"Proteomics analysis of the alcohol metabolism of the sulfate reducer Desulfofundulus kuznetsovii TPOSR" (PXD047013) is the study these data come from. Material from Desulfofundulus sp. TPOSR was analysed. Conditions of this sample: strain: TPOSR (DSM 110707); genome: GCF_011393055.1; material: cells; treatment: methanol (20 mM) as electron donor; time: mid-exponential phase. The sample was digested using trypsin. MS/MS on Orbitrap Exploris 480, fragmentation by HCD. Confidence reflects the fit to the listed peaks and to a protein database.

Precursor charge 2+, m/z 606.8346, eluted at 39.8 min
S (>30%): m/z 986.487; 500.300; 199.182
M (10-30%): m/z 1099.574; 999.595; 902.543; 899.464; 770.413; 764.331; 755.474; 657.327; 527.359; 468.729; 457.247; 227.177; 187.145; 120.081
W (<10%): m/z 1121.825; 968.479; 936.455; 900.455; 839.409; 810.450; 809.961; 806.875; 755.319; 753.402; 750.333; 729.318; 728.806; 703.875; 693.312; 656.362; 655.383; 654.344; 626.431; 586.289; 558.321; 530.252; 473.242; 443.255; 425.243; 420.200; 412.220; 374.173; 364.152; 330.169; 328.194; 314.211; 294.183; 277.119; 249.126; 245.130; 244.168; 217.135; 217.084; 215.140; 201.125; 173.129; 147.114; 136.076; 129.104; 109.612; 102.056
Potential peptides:
1. LLSEIAEYFK (almost certain)
PTMs: none; Chemical formula: C58H89N11O17; Theoretical neutral mass: 1211.6438 Da; Error: +8.9 ppm; Share of listed intensity explained: 56%; Measured neutral mass: 1211.655 Da; Residues whose order the peaks leave open: none
Ions assigned: 147.114 y1, 294.183 y2, 457.247 y3, 586.289 y4, 657.327 y5, 770.413 y6, 899.464 y7, 986.487 y8, 1099.574 y9, 227.177 b2, 314.211 b3, 443.255 b4, 129.104 y1-H2O, 968.479 y8-H2O, 425.243 b4-H2O, 199.182 a2, 173.129 int LS-CO, 201.125 int LS, 217.084 int SE, 330.169 int LSE, 364.152 int AEY, 102.056 imm. E, 120.081 imm. F, 136.076 imm. Y